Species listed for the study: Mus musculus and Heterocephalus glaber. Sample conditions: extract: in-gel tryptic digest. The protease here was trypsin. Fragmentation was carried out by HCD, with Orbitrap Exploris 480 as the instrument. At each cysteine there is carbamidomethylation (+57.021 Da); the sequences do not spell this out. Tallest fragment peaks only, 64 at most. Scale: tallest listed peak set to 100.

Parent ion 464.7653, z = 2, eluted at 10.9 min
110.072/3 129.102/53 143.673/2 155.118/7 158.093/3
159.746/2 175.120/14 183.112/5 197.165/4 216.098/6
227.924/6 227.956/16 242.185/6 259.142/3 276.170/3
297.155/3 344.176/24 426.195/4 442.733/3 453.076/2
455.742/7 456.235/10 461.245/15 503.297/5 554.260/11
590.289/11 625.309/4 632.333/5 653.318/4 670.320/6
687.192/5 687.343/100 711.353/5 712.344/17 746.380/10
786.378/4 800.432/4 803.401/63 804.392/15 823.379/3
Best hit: KIPEATNR (high)
Mass error: +2.4 ppm; Backbone bonds with an ion: 5 of 7; Measured neutral mass: 927.516 Da; Stretches of unproven order: A5-N7
Identified fragments: {"158.093": "y1-NH3", "175.120": "y1", "242.185": "b2", "344.176": "y6++", "461.245": "y4", "590.289": "y5", "670.320": "y6-NH3", "687.343": "y6", "800.432": "y7"}